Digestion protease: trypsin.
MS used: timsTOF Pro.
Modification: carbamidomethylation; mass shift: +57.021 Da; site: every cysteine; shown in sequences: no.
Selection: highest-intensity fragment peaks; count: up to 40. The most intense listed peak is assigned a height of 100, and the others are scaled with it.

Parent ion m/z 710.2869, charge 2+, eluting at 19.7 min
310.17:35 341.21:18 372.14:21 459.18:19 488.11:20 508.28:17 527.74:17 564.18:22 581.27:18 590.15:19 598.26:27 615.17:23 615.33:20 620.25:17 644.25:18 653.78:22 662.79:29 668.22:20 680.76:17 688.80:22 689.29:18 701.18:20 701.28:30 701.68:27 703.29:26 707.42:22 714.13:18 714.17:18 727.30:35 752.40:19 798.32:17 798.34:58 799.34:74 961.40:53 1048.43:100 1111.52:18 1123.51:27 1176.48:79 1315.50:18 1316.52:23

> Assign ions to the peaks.
598.26	y4
727.30	y5
798.34	y6
961.40	y7
1048.43	y8
1176.48	y9
459.18	b4
644.25	y10-H2O++
701.28	precursor-H2O++

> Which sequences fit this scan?
NEQSYAEYMER
Reliability: near certain

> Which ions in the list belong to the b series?
b4.

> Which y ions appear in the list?
y4, y5, y6, y7, y8 and y9.